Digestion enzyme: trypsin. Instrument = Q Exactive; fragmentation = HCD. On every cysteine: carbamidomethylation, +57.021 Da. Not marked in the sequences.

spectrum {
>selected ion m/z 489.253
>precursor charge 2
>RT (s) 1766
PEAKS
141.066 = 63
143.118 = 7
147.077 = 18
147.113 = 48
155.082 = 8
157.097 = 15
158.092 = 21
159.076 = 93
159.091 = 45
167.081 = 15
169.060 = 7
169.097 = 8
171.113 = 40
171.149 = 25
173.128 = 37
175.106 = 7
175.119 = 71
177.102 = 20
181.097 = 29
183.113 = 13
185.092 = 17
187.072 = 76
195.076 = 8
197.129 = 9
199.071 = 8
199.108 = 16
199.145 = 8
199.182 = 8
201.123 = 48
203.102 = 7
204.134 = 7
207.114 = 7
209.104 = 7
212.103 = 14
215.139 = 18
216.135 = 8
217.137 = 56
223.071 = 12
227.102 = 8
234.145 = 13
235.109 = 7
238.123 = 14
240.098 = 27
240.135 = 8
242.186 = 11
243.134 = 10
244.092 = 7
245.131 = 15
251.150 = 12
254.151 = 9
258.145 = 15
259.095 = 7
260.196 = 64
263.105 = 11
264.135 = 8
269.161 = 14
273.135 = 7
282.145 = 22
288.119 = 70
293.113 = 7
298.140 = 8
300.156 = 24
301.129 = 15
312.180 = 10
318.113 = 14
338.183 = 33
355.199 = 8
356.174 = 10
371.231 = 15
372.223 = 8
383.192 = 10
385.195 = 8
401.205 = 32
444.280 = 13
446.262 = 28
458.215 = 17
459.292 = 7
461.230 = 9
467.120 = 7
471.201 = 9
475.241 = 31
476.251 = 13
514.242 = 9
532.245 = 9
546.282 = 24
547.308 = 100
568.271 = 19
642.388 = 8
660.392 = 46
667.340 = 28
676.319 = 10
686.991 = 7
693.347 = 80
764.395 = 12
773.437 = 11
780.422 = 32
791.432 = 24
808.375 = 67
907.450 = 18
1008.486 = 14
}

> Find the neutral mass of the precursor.
Result 976.491 Da; calc: (m/z − 1.00728) × 2.

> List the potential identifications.
GEMLTGELK
Confidence: high, 99%

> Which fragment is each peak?
m/z 147.113: y1
m/z 159.076: a2
m/z 169.060: b2-H2O
m/z 187.072: b2
m/z 242.186: y2-H2O
m/z 260.196: y2
m/z 282.145: int. GEL-H2O
m/z 288.119: int. TGE
m/z 300.156: int. GEL
m/z 318.113: b3
m/z 371.231: y3-H2O
m/z 401.205: int. LTGE
m/z 446.262: y4
m/z 532.245: b5
m/z 547.308: y5
m/z 642.388: y6-H2O
m/z 660.392: y6
m/z 791.432: y7

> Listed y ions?
y1, y2, y4, y5, y6 and y7.

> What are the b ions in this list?
b2, b3 and b5.

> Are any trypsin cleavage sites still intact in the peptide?
Count: 0.